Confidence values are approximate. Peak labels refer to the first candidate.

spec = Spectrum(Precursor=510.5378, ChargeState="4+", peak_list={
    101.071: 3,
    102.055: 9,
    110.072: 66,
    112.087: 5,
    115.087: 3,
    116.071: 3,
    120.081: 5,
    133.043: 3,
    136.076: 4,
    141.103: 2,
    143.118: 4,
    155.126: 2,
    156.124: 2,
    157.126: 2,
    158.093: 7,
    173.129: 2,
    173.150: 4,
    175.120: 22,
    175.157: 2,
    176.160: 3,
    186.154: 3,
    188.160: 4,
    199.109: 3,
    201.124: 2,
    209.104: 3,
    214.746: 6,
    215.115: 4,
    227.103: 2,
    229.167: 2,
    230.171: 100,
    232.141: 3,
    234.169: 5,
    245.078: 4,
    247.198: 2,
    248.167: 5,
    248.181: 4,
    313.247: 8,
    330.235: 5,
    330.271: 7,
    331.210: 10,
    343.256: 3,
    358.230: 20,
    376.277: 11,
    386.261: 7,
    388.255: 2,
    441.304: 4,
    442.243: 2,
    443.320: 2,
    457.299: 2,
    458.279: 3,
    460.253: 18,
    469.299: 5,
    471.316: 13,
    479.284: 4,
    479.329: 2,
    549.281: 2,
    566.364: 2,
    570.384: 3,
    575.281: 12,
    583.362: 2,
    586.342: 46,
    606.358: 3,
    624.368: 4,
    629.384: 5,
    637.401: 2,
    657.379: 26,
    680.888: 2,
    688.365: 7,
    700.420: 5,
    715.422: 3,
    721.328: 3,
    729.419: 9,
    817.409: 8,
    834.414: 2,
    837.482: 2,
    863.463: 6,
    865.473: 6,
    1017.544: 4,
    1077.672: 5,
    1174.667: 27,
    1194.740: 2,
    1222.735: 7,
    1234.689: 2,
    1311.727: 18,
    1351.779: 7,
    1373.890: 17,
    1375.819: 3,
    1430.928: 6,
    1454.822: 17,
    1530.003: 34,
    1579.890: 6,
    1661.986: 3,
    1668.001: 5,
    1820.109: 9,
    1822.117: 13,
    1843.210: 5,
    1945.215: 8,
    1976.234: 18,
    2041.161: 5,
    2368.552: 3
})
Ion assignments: 175.120 (y1), 232.141 (y2), 331.210 (y3), 460.253 (y4), 575.281 (y5), 688.365 (y6), 817.409 (y7), 1174.667 (y8), 1311.727 (y9), 358.230 (b1), 471.316 (b2), 586.342 (b3), 657.379 (b4), 865.473 (b6), 1222.735 (b7), 1351.779 (b8), 1579.890 (b10), 158.093 (y1-NH3), 215.115 (y2-NH3), 442.243 (y4-H2O), 330.235 (a1), 443.320 (a2), 629.384 (a4), 837.482 (a6), 1194.740 (a7), 209.104 (internal AH), 245.078 (internal DE), 566.364 (internal AHK[TMT6plex]), 606.358 (internal HK[TMT6plex]E-H2O), 624.368 (internal HK[TMT6plex]E), 637.401 (internal AAHK[TMT6plex]), 715.422 (internal K[TMT6plex]ELD), 101.071 (immonium Q), 102.055 (immonium E), 110.072 (immonium H), 112.087 (immonium R-NH3), 230.171 (whole tag)
Possible peptides: {"[TMT6plex]-QLDAAHK[TMT6plex]ELDEVGR": "firm, 99%"}
Formula: C82[13C]8H149N23[15N]2O28
Bonds covered: 13 of 13
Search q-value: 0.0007
Taxon: Homo sapiens
Observed mass: 2038.122 Da
Order not fixed by the main ion series: none

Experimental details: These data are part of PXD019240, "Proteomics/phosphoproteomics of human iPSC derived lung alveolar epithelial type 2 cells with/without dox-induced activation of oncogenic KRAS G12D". The specimen is from Homo sapiens. Conditions of this sample: strain: iPSC line with NKX2-1 GFP and SFTPC tdTomato reporters; material: iPSC-derived alveolar epithelial type 2 cells; genotype: doxycycline-inducible KRAS G12D in AAVS1; extract: whole proteome; tmt mix: doxycycline vs vehicle. Digested with trypsin. Run on Q Exactive HF-X. Multiply charged fragments may be listed at their singly charged m/z, since the data were charge-deconvoluted.